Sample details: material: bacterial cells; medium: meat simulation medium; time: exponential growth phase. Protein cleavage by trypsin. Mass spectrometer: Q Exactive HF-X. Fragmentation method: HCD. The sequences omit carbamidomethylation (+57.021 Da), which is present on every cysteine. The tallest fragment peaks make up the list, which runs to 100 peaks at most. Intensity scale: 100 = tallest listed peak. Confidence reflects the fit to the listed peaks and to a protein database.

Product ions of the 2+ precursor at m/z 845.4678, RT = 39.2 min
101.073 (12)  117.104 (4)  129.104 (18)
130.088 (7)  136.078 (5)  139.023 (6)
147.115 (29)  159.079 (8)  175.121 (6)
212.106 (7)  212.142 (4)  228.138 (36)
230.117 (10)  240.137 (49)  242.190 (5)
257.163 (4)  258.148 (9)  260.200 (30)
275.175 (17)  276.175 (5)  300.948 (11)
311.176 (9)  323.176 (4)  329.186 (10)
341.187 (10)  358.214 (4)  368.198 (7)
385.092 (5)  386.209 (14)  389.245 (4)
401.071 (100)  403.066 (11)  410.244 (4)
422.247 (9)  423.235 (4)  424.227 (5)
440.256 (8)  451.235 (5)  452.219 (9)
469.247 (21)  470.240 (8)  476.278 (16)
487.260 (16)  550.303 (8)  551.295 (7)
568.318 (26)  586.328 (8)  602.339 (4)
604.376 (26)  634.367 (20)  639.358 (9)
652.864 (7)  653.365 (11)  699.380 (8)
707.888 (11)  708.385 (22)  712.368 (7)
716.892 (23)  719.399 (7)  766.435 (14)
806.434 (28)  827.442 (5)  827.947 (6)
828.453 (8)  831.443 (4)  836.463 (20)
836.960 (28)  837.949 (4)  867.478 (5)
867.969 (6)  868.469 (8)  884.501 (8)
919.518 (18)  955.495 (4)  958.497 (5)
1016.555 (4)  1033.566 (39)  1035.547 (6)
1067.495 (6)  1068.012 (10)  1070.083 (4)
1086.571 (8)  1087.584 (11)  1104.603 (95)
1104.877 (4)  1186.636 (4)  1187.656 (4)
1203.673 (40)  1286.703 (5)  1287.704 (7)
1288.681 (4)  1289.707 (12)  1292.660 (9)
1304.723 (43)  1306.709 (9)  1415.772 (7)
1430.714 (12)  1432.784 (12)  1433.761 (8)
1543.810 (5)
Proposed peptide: GTVQTVANLSDKSELK
Est. probability: 99%
Elemental formula: C71H124N20O27; Theoretical neutral mass: 1688.8945 Da; Explained intensity: 68%; Backbone bonds with an ion: 14 of 15; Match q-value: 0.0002; Protein match: S41 family peptidase (RAK27_17835, A0AAW9JUJ5); Taxon: Carnobacterium maltaromaticum
Matched peaks: Q immonium 101.073, y1-H2O 129.104, y1-NH3 130.088, y1 147.115, b2 159.079, internal QT-H2O 212.106, internal VQ 228.138, internal QT 230.117, b3-H2O 240.137, y2-H2O 242.190, b3 258.148, y2 260.200, internal TVQ-H2O 311.176, internal TVQ 329.186, a4 358.214, b4-H2O 368.198, b4 386.209, y3 389.245, b5-H2O 469.247, y4 476.278, b5 487.260, b6-H2O 568.318, b6 586.328, y11 2+ 602.339, y5 604.376, b7-H2O 639.358, y12 2+ 652.864, y12 2+ isotope 653.365, y13-H2O 2+ 707.888, y13-NH3 2+ 708.385, y13 2+ 716.892, y6 719.399, y14 2+ 766.435, y7 806.434, precursor-H2O 2+ 836.463, precursor-NH3 2+ 836.960, b9-NH3 867.478, b9 884.501, y8 919.518, y9 1033.566, b11 1086.571, y10-NH3 1087.584, y10 1104.603, y11-NH3 1186.636, y11 1203.673, y12-H2O 1286.703, y12-NH3 1287.704, y12 1304.723, y13-NH3 1415.772, b14 1430.714, y13 1432.784, b15 1543.810